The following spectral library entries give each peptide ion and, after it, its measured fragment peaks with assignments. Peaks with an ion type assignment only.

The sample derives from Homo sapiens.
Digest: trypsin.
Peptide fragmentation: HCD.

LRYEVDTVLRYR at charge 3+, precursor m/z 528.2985
112.088 4 R-NH3 immonium
136.076 6 Y immonium
158.093 3 y1-NH3
173.129 14 TV-CO internal
175.120 19 y1
201.124 4 TV internal
253.167 23 b2-NH3
265.119 5 YE-CO internal
270.194 7 b2
293.115 5 YE internal
295.675 3 y4-NH3^2
304.189 3 y4^2
321.158 3 y2-NH3
338.184 8 y2
353.724 3 y5^2
395.243 3 y6-H2O^2
404.248 100 y6^2
477.261 8 y3-NH3
511.294 7 y8^2
522.297 3 p-H2O^3
522.629 4 p-H2O^3 13C
534.306 4 a4
562.301 17 b4
575.816 3 y9^2
590.344 33 y4-NH3
607.366 5 y4
623.355 4 b10^2
633.373 4 a5
657.349 16 y10^2
657.851 17 y10^2 13C
661.370 6 b5
776.398 45 b6
790.461 3 y6-NH3
859.440 5 b7-H2O
877.443 6 b7
905.486 3 y7-NH3
976.516 3 b8
Estimated confidence: 99%

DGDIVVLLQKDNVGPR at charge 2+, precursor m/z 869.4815
288.083 100 b3
329.195 27 y3
373.173 42 a4
401.168 86 b4
472.242 18 a5
500.236 80 b5
542.306 44 y5
570.330 21 y10^2
599.305 50 b6
619.870 31 y11^2
657.335 34 y6
669.400 29 y12^2
712.389 24 b7
725.945 20 y13^2
785.428 49 y7
913.487 88 y8
1026.573 94 y9
1139.664 99 y10
1238.728 84 y11
1337.784 33 y12
Estimated confidence: 99%

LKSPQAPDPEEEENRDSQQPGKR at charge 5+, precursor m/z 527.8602
175.119 10 y1
185.092 26 SP internal
199.107 9 PE-CO internal
213.087 43 PD internal
226.118 8 PQ internal
227.102 11 PE internal
229.147 6 y4^2
242.186 9 b2
277.668 7 b5^2
284.123 4 APD internal
295.140 4 SPQ-H2O internal
297.155 7 PQA internal
304.673 7 b6-NH3^2
313.150 6 SPQ internal
313.186 4 b6^2
329.217 4 b3
356.144 4 PEE internal
384.187 11 SPQA internal
400.722 4 y7^2
457.287 32 y4
509.235 4 PQAPD internal
554.329 7 b5
567.933 4 y14^3
585.349 3 y5
588.276 3 b11-NH3^2
593.308 9 y10^2
600.282 100 y15^3
607.356 6 b6-H2O
625.366 13 b6
638.623 10 y16^3
657.831 8 y11^2
670.975 15 y17^3
722.350 14 y12^2
777.867 5 y13-H2O^2
778.363 7 b21^3
786.870 30 y13^2
800.438 4 y7
837.443 4 b8
842.387 7 y14-H2O^2
842.884 8 y14-NH3^2
851.391 23 y14^2
891.410 4 y15-NH3^2
899.918 53 y15^2
957.429 7 y16^2
957.933 10 y16^2 13C
Estimated confidence: 99%

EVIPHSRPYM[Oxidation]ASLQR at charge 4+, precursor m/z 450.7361
101.071 15 Q immonium
102.055 15 a1
110.071 74 H immonium
136.075 66 Y immonium
158.092 15 y1-NH3
175.119 100 y1
201.123 27 a2
286.150 34 y2-NH3
303.177 79 y2
416.260 84 y3
454.562 42 y11^3
486.914 24 y12^3
503.291 45 y4
531.278 57 b9-H2O^2
574.330 30 y5
580.811 58 y10-CH4SO^2
604.797 28 b10-H2O^2
612.810 47 y10^2
Estimated confidence: 99%